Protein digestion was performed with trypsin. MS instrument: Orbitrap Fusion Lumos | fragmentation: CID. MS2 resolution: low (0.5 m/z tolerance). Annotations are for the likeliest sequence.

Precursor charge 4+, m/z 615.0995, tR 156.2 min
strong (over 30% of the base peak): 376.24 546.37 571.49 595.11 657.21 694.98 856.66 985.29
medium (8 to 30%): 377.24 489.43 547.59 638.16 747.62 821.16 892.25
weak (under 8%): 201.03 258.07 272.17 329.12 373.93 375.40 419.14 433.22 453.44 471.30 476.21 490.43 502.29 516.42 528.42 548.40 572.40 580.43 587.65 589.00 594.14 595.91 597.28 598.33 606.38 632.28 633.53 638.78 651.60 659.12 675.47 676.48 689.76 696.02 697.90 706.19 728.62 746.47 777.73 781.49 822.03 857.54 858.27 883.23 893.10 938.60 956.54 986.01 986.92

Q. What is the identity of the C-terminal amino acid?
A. Lysine, i.e. K.

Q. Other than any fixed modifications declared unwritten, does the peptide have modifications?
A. Yes, this peptide carries a TMT 6/10/11-plex tag on the N-terminus and a TMT 6/10/11-plex tag on K18.

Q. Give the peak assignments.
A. 376.24 = y1 +K[TMT6plex] | 489.43 = y2 +L | 675.47 = y4 +EG | 638.16 = y15+++ | 633.53 = b9++ | 697.90 = b10++ +E | 747.62 = b11++ +V | 821.16 = b12++ +F | 856.66 = b13++ +A | 892.25 = b14++ +A | 985.29 = b16++ +EG | 546.37 = y3 or b3 | 377.24 = y1 isotope | 490.43 = y2 isotope | 676.48 = y4 isotope

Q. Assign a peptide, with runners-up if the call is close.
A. [TMT6plex]-TSQDLIHQLEVFAAEGLK[TMT6plex]
Estimated probability: 99%
Other possibilities: -

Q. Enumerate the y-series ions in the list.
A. y1, y2, y4 and y15.

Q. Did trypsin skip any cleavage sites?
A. No missed cleavages.

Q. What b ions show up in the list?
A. b9, b10, b11, b12, b13, b14 and b16.